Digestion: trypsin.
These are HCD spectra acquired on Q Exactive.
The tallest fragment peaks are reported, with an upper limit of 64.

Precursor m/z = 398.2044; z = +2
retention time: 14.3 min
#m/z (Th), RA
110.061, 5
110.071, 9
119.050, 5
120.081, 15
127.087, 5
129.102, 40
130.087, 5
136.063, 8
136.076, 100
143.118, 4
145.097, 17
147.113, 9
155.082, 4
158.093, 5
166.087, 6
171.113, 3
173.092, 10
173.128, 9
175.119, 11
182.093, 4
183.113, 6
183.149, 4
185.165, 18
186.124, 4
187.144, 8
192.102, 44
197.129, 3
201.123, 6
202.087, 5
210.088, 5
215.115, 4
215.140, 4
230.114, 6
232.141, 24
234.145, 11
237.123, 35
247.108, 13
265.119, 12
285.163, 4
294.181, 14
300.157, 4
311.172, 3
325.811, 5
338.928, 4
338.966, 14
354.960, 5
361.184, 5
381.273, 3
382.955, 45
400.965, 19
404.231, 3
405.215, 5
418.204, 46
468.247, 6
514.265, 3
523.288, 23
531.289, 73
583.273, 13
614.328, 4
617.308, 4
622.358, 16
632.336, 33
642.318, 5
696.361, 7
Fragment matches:
mz,ion
136.076,imm(Y)
531.289,y5
418.204,y4
237.123,a2
632.336,y6
232.141,y2
247.108,b2-H2O
265.119,b2
175.119,y1
187.144,internal TL-CO
158.093,y1-NH3
361.184,y3
215.115,y2-NH3
215.140,internal TL
300.157,internal LGE
614.328,y6-H2O
143.118,internal LG-CO
197.129,internal TL-H2O
514.265,y5-NH3
171.113,internal LG
Putative peptide: YTLGEGR (confidence 99%)
Modifications: none; Theoretical neutral mass: 794.3923 Da; Precursor mass error: +2.5 ppm; Share of listed intensity explained: 46%; Cleavages seen: 6 of 6; Observed mass: 794.394 Da; Order not shown by the fragments: none